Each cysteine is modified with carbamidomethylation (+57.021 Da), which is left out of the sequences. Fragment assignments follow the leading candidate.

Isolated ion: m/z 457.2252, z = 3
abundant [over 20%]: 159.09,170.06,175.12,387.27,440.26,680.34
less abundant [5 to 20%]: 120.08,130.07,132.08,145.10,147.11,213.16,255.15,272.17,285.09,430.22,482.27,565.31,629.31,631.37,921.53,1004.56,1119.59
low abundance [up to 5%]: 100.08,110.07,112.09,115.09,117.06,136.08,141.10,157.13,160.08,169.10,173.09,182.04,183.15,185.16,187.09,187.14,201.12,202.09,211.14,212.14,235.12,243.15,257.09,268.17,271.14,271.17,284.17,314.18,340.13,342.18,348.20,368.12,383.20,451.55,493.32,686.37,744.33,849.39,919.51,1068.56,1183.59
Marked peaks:
ion	m/z
immonium R-NH3	112.09
immonium W	159.09
y1	175.12
y2-NH3	255.15
y2	272.17
y4	440.26
precursor-NH3^3+	451.55
internal PLRD	482.27
y8	921.53
y9-CH4SO	1004.56
y9	1068.56
y10-CH4SO	1119.59
y10	1183.59
Leading candidate: WDM[Oxidation]PLRDPAPR
Chance of being right: 95%
PTMs: oxidation on M3
Elemental formula: C60H92N18O17S
Calculated monoisotopic mass: 1368.6609 Da
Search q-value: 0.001
Protein: Progranulin (GRN, A0A8C0M712)
Residues: 640-650
Order not fixed by the main ion series: P4-D7, P8-A9

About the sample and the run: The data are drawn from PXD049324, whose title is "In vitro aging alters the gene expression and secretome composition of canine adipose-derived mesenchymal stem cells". Sample source (organism): Canis lupus familiaris. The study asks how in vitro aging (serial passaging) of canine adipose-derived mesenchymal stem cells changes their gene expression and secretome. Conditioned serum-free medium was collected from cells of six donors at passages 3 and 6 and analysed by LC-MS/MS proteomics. The sample: strain: adipose-derived mesenchymal stem cells; material: secretome (conditioned culture medium); health: healthy donor; medium: serum-free DMEM low glucose, 48 h; extract: TCA/deoxycholate protein precipitation, trypsin digest. The protein sample was treated with trypsin for digestion. The experiment used Q Exactive Plus as its mass spectrometer.